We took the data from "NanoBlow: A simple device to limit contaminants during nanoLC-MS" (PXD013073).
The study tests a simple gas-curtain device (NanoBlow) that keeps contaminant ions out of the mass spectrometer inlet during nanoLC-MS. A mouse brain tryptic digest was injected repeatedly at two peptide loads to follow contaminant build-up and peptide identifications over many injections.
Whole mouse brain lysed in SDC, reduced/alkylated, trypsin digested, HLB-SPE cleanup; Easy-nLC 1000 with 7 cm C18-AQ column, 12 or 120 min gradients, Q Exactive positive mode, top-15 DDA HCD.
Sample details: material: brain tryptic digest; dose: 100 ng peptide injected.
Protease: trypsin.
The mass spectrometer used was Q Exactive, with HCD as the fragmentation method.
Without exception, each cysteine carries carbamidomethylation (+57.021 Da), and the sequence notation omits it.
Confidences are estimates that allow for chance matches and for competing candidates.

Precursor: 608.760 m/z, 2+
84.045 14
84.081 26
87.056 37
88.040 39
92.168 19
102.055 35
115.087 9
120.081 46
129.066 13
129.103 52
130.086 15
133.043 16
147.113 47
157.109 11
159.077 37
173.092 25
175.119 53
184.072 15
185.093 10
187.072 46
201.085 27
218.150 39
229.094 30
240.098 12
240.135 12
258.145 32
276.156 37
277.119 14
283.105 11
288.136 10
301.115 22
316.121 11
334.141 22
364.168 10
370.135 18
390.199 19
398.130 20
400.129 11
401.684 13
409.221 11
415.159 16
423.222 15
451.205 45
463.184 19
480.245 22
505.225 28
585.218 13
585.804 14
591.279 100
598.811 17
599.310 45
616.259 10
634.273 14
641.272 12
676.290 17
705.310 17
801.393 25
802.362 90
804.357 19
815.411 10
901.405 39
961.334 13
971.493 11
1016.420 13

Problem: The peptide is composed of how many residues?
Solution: Peptide length = 10 residues.

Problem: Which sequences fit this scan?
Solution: AEDPQDEQER (99%)

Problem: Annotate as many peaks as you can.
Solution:
mz,ion
84.045,imm. E-H2O
88.040,imm. D
102.055,imm. E
157.109,y1-H2O
173.092,a2
175.119,y1
201.085,b2
451.205,y7^2+
676.290,y5
804.357,y6
901.405,y7
1016.420,y8

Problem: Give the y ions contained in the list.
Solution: y1, y5, y6, y7 and y8.